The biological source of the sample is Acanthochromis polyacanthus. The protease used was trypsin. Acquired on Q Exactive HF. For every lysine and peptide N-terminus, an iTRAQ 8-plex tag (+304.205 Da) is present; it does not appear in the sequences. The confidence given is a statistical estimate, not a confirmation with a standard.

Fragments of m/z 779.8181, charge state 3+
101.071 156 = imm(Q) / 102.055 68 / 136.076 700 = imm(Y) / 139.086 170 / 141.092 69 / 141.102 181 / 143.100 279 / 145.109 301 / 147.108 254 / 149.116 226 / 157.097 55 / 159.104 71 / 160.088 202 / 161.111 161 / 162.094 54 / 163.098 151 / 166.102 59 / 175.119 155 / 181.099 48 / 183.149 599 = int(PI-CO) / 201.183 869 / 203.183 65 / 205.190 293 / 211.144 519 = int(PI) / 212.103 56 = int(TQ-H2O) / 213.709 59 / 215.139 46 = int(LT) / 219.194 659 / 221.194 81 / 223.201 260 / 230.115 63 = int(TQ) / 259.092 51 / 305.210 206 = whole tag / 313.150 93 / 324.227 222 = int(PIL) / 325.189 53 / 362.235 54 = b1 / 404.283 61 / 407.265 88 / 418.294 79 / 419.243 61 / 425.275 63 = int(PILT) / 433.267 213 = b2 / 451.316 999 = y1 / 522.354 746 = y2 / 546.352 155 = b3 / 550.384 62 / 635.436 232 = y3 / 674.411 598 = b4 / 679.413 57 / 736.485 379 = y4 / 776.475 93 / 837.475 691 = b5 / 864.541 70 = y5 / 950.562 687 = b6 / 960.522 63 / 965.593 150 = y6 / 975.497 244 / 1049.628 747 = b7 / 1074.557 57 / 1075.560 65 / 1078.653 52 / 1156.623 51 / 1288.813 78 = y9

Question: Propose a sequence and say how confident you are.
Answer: GALQYLVPILTQTLAK
Confidence: 99%

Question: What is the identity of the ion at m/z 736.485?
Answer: m/z 736.485 corresponds to y4, i.e. the last 4 residues (TLAK), charge 1+.

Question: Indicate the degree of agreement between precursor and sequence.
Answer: Error in ppm: +1.4 (calculated m/z 779.8170).

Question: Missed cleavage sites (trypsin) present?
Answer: Missed sites: 0.

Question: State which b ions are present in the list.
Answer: b1, b2, b3, b4, b5, b6 and b7.